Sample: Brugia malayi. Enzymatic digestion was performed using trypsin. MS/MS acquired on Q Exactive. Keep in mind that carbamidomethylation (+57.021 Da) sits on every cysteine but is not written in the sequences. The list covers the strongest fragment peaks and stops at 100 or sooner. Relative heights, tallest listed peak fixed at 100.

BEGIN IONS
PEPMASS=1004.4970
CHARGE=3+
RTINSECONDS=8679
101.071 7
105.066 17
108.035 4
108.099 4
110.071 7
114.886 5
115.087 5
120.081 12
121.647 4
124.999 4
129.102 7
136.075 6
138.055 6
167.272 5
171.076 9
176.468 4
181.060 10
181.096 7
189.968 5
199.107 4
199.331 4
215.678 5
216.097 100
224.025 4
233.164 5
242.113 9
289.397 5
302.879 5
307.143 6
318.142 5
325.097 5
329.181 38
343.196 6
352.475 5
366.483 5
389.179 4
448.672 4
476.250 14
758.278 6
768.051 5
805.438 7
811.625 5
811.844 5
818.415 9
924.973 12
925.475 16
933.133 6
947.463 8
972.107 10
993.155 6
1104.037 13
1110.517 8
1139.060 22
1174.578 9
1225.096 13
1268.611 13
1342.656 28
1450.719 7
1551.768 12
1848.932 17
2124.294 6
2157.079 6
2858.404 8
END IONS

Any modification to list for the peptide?
No, there is none to report.

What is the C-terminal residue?
It is lysine (K).

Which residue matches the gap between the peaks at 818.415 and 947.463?
Observed difference: 129.048. Matching residue: glutamate (E). Residue mass: 129.043.

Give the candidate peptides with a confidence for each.
SQIFSTAADNQPTVTIQVYEGERPMTK
How sure: 0.99

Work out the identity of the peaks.
101.071: imm Q; 120.081: imm F; 129.102: y1-H2O; 136.075: imm Y; 181.096: y3-H2O^2; 199.107: internal-PT; 216.097: b2; 329.181: b3; 343.196: internal-TIQ; 476.250: b4; 818.415: y7; 924.973: y16^2; 925.475: y16^2+i; 947.463: y8; 1110.517: y9; 1139.060: y20^2; 1174.578: y21^2; 1225.096: y22^2; 1268.611: b23^2; 1450.719: y12; 1551.768: y13; 1848.932: y16